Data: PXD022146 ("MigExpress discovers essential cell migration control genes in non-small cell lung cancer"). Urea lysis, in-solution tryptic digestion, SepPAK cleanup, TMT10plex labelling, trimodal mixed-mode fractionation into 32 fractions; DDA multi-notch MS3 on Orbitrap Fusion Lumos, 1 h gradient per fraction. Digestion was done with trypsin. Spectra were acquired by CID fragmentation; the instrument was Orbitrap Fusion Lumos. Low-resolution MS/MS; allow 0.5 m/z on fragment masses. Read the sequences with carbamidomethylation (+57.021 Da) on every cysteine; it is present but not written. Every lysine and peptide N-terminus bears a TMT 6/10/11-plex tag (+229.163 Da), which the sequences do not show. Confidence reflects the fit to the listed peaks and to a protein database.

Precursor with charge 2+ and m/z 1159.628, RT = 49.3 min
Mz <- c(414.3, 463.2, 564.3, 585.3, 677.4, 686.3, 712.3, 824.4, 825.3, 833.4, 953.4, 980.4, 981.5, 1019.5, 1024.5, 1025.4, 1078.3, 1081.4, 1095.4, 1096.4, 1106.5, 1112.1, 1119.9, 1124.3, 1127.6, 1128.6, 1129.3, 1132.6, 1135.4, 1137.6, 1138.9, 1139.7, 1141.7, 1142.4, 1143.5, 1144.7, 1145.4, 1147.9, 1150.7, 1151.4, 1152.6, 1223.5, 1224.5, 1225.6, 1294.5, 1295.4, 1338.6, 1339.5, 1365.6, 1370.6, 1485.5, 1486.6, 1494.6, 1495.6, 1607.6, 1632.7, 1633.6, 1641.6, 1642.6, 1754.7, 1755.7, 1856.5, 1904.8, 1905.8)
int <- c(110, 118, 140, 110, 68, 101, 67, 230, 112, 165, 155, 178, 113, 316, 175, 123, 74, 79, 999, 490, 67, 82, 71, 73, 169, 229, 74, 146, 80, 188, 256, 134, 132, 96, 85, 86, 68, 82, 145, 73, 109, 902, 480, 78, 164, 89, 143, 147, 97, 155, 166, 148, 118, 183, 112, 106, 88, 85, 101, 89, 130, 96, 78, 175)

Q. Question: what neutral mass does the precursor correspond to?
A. Applying (m/z − 1.00728) × 2 yields 2317.241 Da.

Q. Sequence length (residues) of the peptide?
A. Residue count: 18.

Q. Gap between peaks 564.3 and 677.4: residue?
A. Observed difference: 113.1. Matching residue: leucine or isoleucine (L/I). Residue mass: 113.1.

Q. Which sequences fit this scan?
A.
- AIGNTFFDAGAAEFLTSK - 99%

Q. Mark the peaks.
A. b2 414.3; y2 463.2; y3 564.3; b4 585.3; y4 677.4; b5 686.3; y5 824.4; y5 M+1 825.3; b6 833.4; y6 953.4; b7 980.4; b7 M+1 981.5; y7 1024.5; y7 M+1 1025.4; b8-NH3 1078.3; b8 or y8 1095.4; y9-NH3 1135.4; precursor-H2O++ 1150.7; y9 1152.6; y10 1223.5; y10 M+1 1224.5; b11 1294.5; b11 M+1 1295.4; y11 1338.6; y11 M+1 1339.5; b12 1365.6; y12 1485.5; y12 M+1 1486.6; b13 1494.6; y13 1632.7; y13 M+1 1633.6; b14 1641.6; b14 M+1 1642.6; b15 1754.7; y16 1904.8